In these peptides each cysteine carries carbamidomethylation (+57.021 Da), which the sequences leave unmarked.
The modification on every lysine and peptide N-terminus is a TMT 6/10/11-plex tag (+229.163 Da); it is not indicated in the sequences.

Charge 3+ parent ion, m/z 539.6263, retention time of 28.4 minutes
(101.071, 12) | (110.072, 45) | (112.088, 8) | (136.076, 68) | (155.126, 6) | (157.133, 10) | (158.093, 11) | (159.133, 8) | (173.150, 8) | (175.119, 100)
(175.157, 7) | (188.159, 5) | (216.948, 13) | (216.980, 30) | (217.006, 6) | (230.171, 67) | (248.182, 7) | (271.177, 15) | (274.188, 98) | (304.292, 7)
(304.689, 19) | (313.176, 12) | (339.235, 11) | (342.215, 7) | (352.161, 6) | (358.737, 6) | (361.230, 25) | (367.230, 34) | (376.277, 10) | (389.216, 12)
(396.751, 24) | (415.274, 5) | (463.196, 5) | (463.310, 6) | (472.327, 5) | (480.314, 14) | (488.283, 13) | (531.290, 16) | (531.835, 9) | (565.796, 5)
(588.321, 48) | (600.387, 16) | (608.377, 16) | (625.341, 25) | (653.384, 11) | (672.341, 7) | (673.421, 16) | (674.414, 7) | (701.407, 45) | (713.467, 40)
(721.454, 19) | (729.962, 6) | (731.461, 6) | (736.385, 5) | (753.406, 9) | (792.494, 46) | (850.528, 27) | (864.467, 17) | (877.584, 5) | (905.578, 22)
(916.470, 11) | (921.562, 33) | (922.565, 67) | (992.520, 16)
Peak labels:
| m/z | ion |
|---|---|
| 175.119 | y1+ +R |
| 274.188 | y2+ +V |
| 389.216 | y3+ +D |
| 488.283 | y4+ +V |
| 625.341 | y5+ +H |
| 313.176 | y5++ |
| 753.406 | y6+ +Q |
| 916.470 | y7+ +Y |
| 531.290 | b3+ +VSD |
| 588.321 | b4+ +G |
| 701.407 | b5+ +I |
| 864.467 | b6+ +Y |
| 992.520 | b7+ +Q |
| 672.341 | b10++ +HVD |
| 158.093 | y1-NH3+ |
| 736.385 | y6-NH3+ |
| 352.161 | internal HVD |
| 101.071 | imm Q |
| 110.072 | imm H |
| 112.088 | imm R-NH3 |
| 136.076 | imm Y |
| 230.171 | cleaved tag |
Best candidate: VSDGIYQHVDVR
Confidence in the match: very high, 99%
Modifications: only the fixed ones | Formula: C68[13C]4H114N19[15N]O22 | Theoretical neutral mass: 1615.8521 Da | Mass error: +3.1 ppm | Bonds covered: 9 of 11 | Precursor neutral mass: 1615.857 Da

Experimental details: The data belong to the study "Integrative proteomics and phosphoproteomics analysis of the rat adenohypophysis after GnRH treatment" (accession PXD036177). Sample from Rattus norvegicus. Conditions of this sample: material: adenohypophysis; multiplexed conditions: negative control and GnRH (gonadorelin) treated. Cleavage enzyme: trypsin. How were the spectra acquired? On Q Exactive HF, using HCD.